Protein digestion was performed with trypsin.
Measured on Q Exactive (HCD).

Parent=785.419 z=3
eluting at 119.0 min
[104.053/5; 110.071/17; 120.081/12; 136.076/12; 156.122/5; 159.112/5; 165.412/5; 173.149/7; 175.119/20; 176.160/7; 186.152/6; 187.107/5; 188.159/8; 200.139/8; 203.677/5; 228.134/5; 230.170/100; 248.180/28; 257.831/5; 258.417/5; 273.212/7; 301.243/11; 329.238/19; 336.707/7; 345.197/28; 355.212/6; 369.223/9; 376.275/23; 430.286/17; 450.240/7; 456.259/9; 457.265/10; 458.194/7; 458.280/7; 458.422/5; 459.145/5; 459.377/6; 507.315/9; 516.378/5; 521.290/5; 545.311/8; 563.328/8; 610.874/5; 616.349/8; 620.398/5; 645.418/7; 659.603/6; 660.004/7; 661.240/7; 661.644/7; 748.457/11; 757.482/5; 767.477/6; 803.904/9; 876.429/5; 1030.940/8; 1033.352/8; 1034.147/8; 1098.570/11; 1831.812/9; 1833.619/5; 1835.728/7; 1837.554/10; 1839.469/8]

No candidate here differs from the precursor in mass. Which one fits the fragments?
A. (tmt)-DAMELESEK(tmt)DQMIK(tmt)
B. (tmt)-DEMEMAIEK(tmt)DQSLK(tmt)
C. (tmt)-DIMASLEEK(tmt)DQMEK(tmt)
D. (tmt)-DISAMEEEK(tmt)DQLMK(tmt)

D, peptide (tmt)-DISAMEEEK(tmt)DQLMK(tmt).

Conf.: 0.99
Explained peaks:
Imm-M 104.053
intact tag 230.170
b1 345.197
y1 376.275
a2 430.286
b2 458.280
y2 507.315
b3 545.311
y6(2+) 610.874
b4 616.349
y3 620.398
y4 748.457
b10(2+) 803.904
b6 876.429